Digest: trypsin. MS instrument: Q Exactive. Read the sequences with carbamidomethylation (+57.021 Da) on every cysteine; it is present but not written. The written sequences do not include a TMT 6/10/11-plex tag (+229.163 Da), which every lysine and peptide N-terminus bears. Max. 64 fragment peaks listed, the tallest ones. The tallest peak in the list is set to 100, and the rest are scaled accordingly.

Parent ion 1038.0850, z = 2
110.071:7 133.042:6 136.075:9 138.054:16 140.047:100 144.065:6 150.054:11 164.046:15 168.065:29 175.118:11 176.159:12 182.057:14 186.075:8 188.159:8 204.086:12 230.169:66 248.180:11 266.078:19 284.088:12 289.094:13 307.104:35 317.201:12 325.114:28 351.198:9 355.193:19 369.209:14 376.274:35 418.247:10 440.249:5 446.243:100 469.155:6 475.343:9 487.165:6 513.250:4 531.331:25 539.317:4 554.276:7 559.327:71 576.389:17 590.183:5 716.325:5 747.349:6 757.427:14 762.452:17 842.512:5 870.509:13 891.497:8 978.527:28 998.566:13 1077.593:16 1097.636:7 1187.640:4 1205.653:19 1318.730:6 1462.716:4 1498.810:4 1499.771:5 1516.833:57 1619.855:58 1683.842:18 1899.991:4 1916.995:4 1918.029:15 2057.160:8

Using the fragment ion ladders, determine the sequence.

The precursor at m/z 1038.0850 with charge 2+ has a neutral mass of 2074.155 Da.

The y-ion series, read from the C-terminus, with a start of 19.018 (water plus a proton):
y1 376.274: +357.256 = K(+229.16)
y2 475.343: +99.069 = V
y3 576.389: +101.046 = T
y? 762.452: +186.063 = a gap that may be W, or A + D, or E + G (this step gives no order)
y? 891.497: +129.045 = E
y? 978.527: +87.030 = S
y? 1077.593: +99.066 = V
y? 1205.653: +128.060 = Q
y? 1318.730: +113.077 = L/I
y? 1516.833: +198.103 = a gap that may be P + T (this step gives no order)
MH+ exceeds the last y ion by 558.33, corresponding to unidentified residues

b ions: N-terminus first, starting mass one proton (1.007):
b1 317.201: +316.194 = S with the terminal +229.16
b2 446.243: +129.042 = E
b3 559.327: +113.084 = L/I
b5 757.427: +198.100 = a gap that may be P + T (this step gives no order)
b6 870.509: +113.082 = L/I
b7 998.566: +128.057 = Q
b8 1097.636: +99.070 = V
b? 1499.771: +402.135 = unidentified residues
MH+ - H2O - last b ion: 557.38 = unidentified residues

Sequence with mass gaps: SEL[gap 198.100]LQVSE[gap 186.063]TVK. Each L may be isoleucine.

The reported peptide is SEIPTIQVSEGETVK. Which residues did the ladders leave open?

198.100 Da is PT, whose residues add up to 198.100.
186.063 Da is GE, whose residues add up to 186.064.
Calculated mass 2074.156 Da; observed 2074.155 Da.

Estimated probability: 99%
Matched peaks:
mz,ion
230.169,cleaved tag
317.201,b1
376.274,y1
418.247,a2
440.249,int PTIQ
446.243,b2
475.343,y2
531.331,a3
539.317,int PTIQV
559.327,b3
576.389,y3
757.427,b5
762.452,y5
842.512,a6
870.509,b6
891.497,y6
978.527,y7
998.566,b7
1077.593,y8
1097.636,b8
1187.640,y9-H2O
1205.653,y9
1318.730,y10
1499.771,b12
1516.833,y12